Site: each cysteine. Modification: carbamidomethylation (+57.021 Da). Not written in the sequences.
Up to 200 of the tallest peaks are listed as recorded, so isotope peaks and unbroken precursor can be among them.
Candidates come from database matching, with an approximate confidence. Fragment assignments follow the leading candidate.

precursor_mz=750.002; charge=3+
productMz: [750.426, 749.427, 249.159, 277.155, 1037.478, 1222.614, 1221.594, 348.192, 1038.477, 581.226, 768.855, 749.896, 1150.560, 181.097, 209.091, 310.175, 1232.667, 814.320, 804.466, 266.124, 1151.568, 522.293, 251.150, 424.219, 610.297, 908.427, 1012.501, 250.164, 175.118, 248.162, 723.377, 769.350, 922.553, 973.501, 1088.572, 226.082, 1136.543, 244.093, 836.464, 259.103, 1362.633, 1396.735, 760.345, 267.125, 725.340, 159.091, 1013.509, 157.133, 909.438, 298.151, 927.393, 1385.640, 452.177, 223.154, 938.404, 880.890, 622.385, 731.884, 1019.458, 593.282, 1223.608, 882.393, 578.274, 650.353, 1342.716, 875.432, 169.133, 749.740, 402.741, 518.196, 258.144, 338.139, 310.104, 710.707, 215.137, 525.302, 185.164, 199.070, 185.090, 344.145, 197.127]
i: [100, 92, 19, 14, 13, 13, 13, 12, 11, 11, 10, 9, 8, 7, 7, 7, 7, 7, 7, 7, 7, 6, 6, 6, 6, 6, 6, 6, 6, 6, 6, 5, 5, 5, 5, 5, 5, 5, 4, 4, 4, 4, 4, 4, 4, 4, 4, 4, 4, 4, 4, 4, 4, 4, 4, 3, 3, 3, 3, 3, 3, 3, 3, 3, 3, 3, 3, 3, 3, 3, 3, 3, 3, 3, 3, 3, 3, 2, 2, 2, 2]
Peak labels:
- y(2), 310.175
- y(3), 424.219
- y(4), 610.297
- y(5), 723.377
- y(6), 836.464
- y(10), 1362.633
- y(11)++, 725.340
- y(12)++, 768.855
- y(4)-NH3, 593.282
- y(12)-NH3++, 760.345
- y(14)-H2O++, 880.890
- y(15)-NH3++, 938.404
- b(2)-H2O, 209.091
- b(3)-H2O, 338.139
- b(4)-H2O, 452.177
- b(5)-H2O, 581.226
- imm. W, 159.091
- y(12)++ iso1, 769.350
Candidate sequences:
- EPENEISSDCNHLLWNYK (strong, 90%)
Mods: only the fixed ones | Calculated monoisotopic mass: 2246.9902 Da | Matched intensity: 16% | Organism: Homo sapiens | Observed mass: 2246.984 Da | Order not fixed by the main ion series: E1-I6, D9-H12, Y17-K18

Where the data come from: Organism: Homo sapiens. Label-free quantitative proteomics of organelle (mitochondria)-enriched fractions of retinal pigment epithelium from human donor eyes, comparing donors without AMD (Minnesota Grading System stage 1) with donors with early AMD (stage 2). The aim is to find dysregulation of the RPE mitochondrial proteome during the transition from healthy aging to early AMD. Sample conditions: material: retinal pigment epithelium, organelle-enriched fraction; clinical group: no AMD (Minnesota Grading System stage 1). The digest was prepared with trypsin. Mass spectrometer: Orbitrap Fusion Lumos.